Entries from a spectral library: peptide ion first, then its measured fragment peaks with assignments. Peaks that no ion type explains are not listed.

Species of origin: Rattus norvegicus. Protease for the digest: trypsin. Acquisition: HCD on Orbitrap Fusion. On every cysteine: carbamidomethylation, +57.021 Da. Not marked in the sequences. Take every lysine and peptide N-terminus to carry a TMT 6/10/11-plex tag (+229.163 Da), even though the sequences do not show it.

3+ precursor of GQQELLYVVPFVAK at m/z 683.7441
120.081 Th / 202 "immonium F"
136.075 Th / 558 "immonium Y"
217.133 Th / 332 "int. PF-CO"
230.170 Th / 425 "tag ion"
245.128 Th / 228 "int. PF"
344.197 Th / 109 "int. VPF"
376.276 Th / 745 "y1"
395.755 Th / 49 "y5 2+"
415.251 Th / 66 "b2"
447.313 Th / 633 "y2"
543.309 Th / 164 "b3"
546.382 Th / 458 "y3"
644.356 Th / 73 "a4"
672.352 Th / 841 "b4"
693.450 Th / 233 "y4"
757.440 Th / 112 "a5"
785.436 Th / 959 "b5"
790.503 Th / 869 "y5"
870.525 Th / 69 "a6"
889.571 Th / 66 "y6"
898.520 Th / 999 "b6"
1033.589 Th / 83 "a7"
1061.583 Th / 426 "b7"
1160.652 Th / 128 "b8"
Confidence: very high, 99%

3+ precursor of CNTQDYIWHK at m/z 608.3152
136.076 Th / 309 "immonium Y"
159.092 Th / 308 "immonium W"
230.170 Th / 336 "tag ion"
244.093 Th / 29 "int. QD"
257.171 Th / 244 "y2 2+"
324.146 Th / 64 "int. WH"
341.698 Th / 124 "y3-NH3 2+"
362.207 Th / 45 "a1"
376.276 Th / 565 "y1"
390.202 Th / 116 "b1"
504.244 Th / 174 "b2"
513.335 Th / 476 "y2"
577.297 Th / 55 "a3"
587.282 Th / 33 "b3-H2O"
605.292 Th / 142 "b3"
699.414 Th / 206 "y3"
705.356 Th / 34 "a4"
733.350 Th / 95 "b4"
812.499 Th / 30 "y4"
831.351 Th / 67 "b5-NH3"
848.377 Th / 999 "b5"
983.445 Th / 107 "a6"
1011.440 Th / 250 "b6"
1096.528 Th / 32 "a7"
1124.524 Th / 58 "b7"
Confidence: very high, 99%

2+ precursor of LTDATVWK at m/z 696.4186
159.091 Th / 54 "immonium W"
217.082 Th / 33 "int. TD"
230.170 Th / 999 "tag ion"
315.259 Th / 182 "a1"
343.254 Th / 181 "b1"
376.276 Th / 296 "y1"
444.302 Th / 66 "b2"
559.329 Th / 485 "b3"
562.355 Th / 297 "y2"
630.366 Th / 211 "b4"
661.424 Th / 91 "y3"
703.419 Th / 83 "a5"
713.404 Th / 87 "b5-H2O"
731.414 Th / 287 "b5"
762.472 Th / 53 "y4"
802.489 Th / 53 "a6"
812.472 Th / 60 "b6-H2O"
830.483 Th / 86 "b6"
833.509 Th / 109 "y5"
948.535 Th / 34 "y6"
1049.583 Th / 57 "y7"
Confidence: very high, 99%

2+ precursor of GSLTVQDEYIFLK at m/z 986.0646
120.081 Th / 139 "immonium F"
136.075 Th / 165 "immonium Y"
230.170 Th / 999 "tag ion"
244.092 Th / 88 "int. QD"
259.197 Th / 69 "a1"
287.192 Th / 176 "b1"
346.229 Th / 265 "a2"
373.135 Th / 92 "int. QDE"
374.224 Th / 527 "b2"
376.276 Th / 646 "y1"
459.313 Th / 328 "a3"
487.308 Th / 469 "b3"
489.360 Th / 295 "y2"
560.361 Th / 183 "a4"
570.345 Th / 237 "b4-H2O"
588.356 Th / 716 "b4"
636.429 Th / 394 "y3"
659.429 Th / 145 "a5"
669.414 Th / 102 "b5-H2O"
687.424 Th / 313 "b5"
749.512 Th / 138 "y4"
815.482 Th / 153 "b6"
912.575 Th / 69 "y5"
930.509 Th / 569 "b7"
1031.557 Th / 126 "a8"
1041.619 Th / 83 "y6"
1059.552 Th / 500 "b8"
1194.620 Th / 182 "a9"
1222.615 Th / 242 "b9"
1335.695 Th / 87 "b10"
Confidence: very high, 99%